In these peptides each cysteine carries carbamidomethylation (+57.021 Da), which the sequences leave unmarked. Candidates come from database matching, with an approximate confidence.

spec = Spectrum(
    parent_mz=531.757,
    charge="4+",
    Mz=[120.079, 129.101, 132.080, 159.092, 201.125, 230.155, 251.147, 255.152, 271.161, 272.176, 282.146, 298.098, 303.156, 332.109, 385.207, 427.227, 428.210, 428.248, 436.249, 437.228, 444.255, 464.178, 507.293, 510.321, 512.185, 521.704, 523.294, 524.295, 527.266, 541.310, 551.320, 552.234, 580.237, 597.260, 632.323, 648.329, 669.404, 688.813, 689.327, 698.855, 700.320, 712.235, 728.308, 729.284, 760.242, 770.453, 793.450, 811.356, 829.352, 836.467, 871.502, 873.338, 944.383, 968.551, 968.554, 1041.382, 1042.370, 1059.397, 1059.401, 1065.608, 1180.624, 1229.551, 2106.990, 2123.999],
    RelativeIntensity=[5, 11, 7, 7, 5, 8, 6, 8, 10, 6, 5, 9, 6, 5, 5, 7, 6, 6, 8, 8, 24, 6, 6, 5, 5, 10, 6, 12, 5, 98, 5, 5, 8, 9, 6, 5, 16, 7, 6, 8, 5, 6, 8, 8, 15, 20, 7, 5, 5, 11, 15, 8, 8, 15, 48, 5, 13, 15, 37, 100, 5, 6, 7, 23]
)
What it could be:
1. WLHCMTDDPPTTKPPTAR [99%]
Elemental formula: C92H142N26O28S2; Calculated mass: 2122.9928 Da; Intensity explained: 62%; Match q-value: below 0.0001; Measured neutral mass: 2122.999 Da; Order taken from the database: W1-H3, P15-R18
Peak identities: [(159.09, "W immonium"), (271.16, "y5++"), (272.18, "a2"), (298.10, "int HC"), (332.11, "int TDD"), (427.23, "y4-NH3"), (428.25, "int PTTK"), (436.25, "y8++"), (437.23, "b3"), (444.26, "y4"), (523.29, "y5-H2O"), (524.30, "y10-H2O++"), (541.31, "y5"), (597.26, "b4"), (648.33, "y12++"), (669.40, "y6"), (698.86, "y13++"), (728.31, "b5"), (770.45, "y7"), (829.35, "b6"), (871.50, "y8"), (944.38, "b7"), (968.55, "y9"), (1041.38, "b8-H2O"), (1059.40, "b8"), (1065.61, "y10"), (1180.62, "y11"), (2124.00, "p")]

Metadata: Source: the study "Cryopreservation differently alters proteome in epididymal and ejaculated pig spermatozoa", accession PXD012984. The sample analysed here came from Sus scrofa domesticus. Sample details: material: spermatozoa. Proteins were subjected to digestion with trypsin. Instrument: TripleTOF 5600.